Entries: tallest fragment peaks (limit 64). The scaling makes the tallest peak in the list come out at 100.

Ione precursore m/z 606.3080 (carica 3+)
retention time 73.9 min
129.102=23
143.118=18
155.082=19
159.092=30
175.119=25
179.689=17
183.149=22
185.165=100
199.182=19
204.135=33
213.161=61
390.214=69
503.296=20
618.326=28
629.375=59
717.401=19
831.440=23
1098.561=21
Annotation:
- y2, 204.135
- y3, 390.214
- y4, 503.296
- y5, 618.326
- y6, 717.401
- y7, 831.440
- b2, 213.161
- y1-H2O, 129.102
- a2, 185.165
- Imm-W, 159.092
Possible peptides: {"VITNDGGSIENVDIWGK": "90%"}
Mods: none | Molecular formula: C79H125N21O28 | Monoisotopic mass: 1815.9003 Da | Precursor error: +1.0 ppm | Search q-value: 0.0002

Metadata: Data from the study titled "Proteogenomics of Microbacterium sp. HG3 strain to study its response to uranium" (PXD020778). In terms of species, the sample is from Microbacterium sp. Recorded for this sample: strain: HG3. Digestion enzyme: trypsin. The instrument in this experiment was Q Exactive HF.